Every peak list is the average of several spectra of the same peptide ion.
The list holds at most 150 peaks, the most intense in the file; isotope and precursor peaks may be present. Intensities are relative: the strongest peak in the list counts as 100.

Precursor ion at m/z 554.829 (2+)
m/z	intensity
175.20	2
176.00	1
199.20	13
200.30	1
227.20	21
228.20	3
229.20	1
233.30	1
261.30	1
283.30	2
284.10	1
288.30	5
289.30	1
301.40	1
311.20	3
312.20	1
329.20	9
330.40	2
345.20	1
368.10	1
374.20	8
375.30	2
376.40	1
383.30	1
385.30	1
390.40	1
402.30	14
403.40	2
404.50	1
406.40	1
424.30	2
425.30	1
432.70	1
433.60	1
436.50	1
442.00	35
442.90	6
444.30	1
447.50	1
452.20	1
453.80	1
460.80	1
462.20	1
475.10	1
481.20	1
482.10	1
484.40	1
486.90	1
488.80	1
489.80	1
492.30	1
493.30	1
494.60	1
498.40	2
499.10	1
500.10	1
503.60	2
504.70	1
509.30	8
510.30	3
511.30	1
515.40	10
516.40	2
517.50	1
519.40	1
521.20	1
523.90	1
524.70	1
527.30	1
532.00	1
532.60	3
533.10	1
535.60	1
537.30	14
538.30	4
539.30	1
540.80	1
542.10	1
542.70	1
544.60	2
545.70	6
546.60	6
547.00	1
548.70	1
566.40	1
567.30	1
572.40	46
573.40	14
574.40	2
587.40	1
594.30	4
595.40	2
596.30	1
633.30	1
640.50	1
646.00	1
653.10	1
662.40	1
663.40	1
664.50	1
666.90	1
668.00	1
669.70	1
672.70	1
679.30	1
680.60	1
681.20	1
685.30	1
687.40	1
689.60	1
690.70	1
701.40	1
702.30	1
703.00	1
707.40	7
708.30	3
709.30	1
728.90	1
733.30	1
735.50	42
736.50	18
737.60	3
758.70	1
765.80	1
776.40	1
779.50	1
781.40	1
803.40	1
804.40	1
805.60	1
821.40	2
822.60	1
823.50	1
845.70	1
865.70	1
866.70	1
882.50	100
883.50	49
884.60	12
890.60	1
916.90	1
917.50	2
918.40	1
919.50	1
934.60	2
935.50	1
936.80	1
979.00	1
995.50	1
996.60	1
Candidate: LLFYGLNLR (confident, 99%)
Modified residues: none; Calculated monoisotopic mass: 1107.6441 Da; Matched intensity: 77%; Backbone bonds with an ion: 7 of 8; Protein: Long-chain fatty acid transport protein 5 (Slc27a5, Q9ES38); Taxon: Rattus norvegicus; Residues the ladder does not order: none
Fragment assignments: y1 at 175.20, y2 at 288.30, y3 at 402.30, y4 at 515.40, y5 at 572.40, y6 at 735.50, y7 at 882.50, y7++ at 442.00, b2 at 227.20, b3 at 374.20, b4 at 537.30, b5 at 594.30, b6 at 707.40, b8-NH3 at 917.50, a2 at 199.20, a4 at 509.30, b3 M+1 at 375.30, y3 M+1 at 403.40, y4 M+1 at 516.40, b4 M+1 at 538.30, y5 M+1 at 573.40, b5 M+1 at 595.40, b6 M+1 at 708.30, y6 M+1 at 736.50, y7 M+1 at 883.50, b8-NH3 M+1 at 918.40

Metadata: Species: Rattus norvegicus. The technique used to fragment the peptides was CID. Low-resolution MS/MS; allow 0.5 m/z on fragment masses.